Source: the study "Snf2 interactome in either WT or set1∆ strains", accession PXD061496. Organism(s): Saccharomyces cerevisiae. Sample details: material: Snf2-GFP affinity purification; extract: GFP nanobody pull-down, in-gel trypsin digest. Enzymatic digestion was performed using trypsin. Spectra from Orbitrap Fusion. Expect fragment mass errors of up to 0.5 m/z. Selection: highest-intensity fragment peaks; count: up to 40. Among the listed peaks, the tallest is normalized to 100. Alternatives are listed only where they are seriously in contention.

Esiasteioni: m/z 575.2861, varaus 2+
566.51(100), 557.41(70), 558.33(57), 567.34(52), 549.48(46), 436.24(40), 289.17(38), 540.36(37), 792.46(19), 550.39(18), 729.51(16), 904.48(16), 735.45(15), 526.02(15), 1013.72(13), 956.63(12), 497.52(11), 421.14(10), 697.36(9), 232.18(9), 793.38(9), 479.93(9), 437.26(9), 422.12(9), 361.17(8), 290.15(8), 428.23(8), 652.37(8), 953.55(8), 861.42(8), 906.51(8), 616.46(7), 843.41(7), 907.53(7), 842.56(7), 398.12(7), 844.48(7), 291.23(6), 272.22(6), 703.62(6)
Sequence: VGSNGE(+57.02)LFGGR [very likely]
Modifications: carbamidomethylation on E6
Chemical formula: C48H76N16O17
Bond coverage: 9 of 10
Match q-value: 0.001
Precursor neutral mass: 1148.558 Da
Order not shown by the fragments: G10-R11
Ion assignments: 566.51 parent-H2O^2 | 549.48 y5 | 436.24 y4 | 289.17 y3 | 792.46 y7 | 550.39 y5 isotope | 735.45 y6 | 526.02 y10^2 | 497.52 y9^2 | 697.36 b7-NH3 | 232.18 y2 | 793.38 y7 isotope | 437.26 y4 isotope | 861.42 b8 | 906.51 y8 | 843.41 b8-H2O | 398.12 b5-NH3 | 272.22 y3-NH3